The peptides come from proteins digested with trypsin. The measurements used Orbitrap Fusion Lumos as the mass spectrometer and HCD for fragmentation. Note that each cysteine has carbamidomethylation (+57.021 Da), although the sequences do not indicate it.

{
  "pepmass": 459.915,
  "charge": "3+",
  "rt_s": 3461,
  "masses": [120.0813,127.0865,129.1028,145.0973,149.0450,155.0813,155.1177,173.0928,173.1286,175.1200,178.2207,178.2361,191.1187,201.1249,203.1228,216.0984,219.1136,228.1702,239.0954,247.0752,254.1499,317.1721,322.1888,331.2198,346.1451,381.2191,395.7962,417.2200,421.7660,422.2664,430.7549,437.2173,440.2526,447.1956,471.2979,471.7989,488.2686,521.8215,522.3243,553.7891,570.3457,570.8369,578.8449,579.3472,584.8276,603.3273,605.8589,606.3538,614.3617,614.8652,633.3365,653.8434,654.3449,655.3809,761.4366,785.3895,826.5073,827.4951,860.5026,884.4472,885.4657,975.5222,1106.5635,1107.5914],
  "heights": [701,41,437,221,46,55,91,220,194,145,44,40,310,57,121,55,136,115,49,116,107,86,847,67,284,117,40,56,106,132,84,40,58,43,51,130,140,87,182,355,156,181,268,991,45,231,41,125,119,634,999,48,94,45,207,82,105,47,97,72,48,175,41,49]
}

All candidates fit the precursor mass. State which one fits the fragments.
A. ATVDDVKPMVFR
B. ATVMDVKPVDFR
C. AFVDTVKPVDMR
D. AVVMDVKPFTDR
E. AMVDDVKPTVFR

Which one? B, ATVMDVKPVDFR.

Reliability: almost certain, 99%
Peaks accounted for:
y5 633.3365
y2 322.1888
immonium F 120.0813
y9++ 553.7891
internal VMD 346.1451
y10++ 603.3273
a2 145.0973
b2 173.0928
y6 761.4366
internal TV-CO 173.1286
y8 975.5222
y1 175.1200
y8++ 488.2686
y3++ 219.1136
y6++ 381.2191
internal MD 247.0752
internal VK 228.1702
b3-H2O 254.1499
y7 860.5026
y5++ 317.1721
y7++ 430.7549
internal DVKP 440.2526
internal TV 201.1249
b2-H2O 155.0813
y11++ 653.8434
internal TVMD 447.1956
y9 1106.5635
y3 437.2173